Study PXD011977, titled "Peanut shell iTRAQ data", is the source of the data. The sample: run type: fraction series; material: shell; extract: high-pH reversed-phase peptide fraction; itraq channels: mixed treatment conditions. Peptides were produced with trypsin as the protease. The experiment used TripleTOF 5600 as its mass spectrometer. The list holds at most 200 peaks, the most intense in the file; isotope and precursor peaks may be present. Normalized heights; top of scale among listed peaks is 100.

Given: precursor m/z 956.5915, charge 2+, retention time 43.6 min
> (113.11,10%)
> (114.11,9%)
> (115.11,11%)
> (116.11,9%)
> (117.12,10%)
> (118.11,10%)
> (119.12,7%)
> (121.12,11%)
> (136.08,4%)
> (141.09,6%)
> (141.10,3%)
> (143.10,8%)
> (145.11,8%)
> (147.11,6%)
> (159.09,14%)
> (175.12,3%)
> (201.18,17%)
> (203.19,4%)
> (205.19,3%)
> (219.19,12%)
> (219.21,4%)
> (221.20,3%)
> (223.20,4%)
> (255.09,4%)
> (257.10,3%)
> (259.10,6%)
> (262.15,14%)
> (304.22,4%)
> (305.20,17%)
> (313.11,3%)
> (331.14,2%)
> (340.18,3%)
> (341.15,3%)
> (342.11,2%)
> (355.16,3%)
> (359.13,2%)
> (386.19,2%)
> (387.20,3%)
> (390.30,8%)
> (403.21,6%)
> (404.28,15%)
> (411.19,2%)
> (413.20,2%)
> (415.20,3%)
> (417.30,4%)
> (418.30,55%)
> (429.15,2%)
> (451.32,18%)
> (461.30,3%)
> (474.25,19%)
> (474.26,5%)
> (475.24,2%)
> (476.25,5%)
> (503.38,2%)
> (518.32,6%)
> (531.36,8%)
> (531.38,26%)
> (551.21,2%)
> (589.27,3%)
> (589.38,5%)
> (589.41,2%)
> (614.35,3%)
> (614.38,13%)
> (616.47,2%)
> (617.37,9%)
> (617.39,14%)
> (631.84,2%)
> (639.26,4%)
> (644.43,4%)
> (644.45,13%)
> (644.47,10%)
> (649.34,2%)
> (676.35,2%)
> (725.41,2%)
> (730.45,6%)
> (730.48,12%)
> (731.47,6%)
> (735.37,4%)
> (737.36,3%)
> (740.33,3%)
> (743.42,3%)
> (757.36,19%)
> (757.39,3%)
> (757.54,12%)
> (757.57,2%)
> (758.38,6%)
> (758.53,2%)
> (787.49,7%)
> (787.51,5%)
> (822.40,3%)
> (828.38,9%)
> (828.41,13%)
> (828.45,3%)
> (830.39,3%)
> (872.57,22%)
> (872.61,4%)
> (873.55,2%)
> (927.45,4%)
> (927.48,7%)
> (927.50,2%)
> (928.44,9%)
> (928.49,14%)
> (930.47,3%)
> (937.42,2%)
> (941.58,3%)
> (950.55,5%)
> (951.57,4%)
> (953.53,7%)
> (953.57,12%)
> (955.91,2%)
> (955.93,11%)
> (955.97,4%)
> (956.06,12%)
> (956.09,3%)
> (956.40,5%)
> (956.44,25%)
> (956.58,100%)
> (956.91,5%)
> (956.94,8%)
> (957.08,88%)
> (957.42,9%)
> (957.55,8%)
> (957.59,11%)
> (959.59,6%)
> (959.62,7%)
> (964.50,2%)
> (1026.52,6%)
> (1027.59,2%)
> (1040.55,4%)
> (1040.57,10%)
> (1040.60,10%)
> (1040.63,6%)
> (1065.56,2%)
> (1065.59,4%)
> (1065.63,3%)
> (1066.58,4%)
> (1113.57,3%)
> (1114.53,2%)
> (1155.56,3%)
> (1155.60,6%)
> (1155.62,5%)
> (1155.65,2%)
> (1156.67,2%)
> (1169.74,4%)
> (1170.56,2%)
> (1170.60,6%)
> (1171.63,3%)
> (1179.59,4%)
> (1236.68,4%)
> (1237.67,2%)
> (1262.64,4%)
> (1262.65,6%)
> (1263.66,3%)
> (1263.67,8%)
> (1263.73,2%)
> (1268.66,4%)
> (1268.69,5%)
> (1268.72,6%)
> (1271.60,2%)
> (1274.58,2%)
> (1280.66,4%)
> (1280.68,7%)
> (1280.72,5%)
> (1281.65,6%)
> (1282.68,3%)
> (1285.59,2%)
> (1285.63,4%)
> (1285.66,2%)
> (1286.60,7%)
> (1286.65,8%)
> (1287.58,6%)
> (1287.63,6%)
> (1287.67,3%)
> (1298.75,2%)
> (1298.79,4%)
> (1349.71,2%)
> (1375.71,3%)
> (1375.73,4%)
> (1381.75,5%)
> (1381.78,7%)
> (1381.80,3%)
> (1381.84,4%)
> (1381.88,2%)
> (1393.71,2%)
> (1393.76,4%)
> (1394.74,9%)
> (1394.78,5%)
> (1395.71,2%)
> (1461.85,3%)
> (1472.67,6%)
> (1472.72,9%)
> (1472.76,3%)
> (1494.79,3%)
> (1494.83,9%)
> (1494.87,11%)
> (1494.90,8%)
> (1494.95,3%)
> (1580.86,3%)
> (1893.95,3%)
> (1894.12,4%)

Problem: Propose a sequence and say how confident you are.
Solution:
- [iTRAQ8plex]-IILLDSPLEYK[iTRAQ8plex]	99%

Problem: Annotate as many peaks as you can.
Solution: 113.11 (reporter ion), 114.11 (reporter ion), 115.11 (reporter ion), 116.11 (reporter ion), 117.12 (reporter ion), 118.11 (reporter ion), 119.12 (reporter ion), 121.12 (reporter ion), 136.08 (imm Y), 390.30 (a1), 418.30 (b1), 451.32 (y1), 503.38 (a2), 531.38 (b2), 614.38 (y2), 616.47 (a3), 644.47 (b3), 725.41 (y3-H2O), 743.42 (y3), 757.54 (b4), 872.57 (b5), 941.58 (b6-H2O), 953.57 (y5), 956.58 (parent²⁺), 957.08 (parent²⁺ iso1), 959.62 (b6), 1040.60 (y6), 1155.62 (y7), 1169.74 (b8), 1268.69 (y8), 1298.79 (b9), 1381.78 (y9), 1461.85 (b10), 1494.87 (y10)

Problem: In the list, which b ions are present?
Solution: b1, b2, b3, b4, b5, b6, b8, b9 and b10.

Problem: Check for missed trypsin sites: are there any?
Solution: There are none.

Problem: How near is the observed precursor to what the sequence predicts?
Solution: The mass error is +7.4 ppm, as the calculated m/z is 956.5844.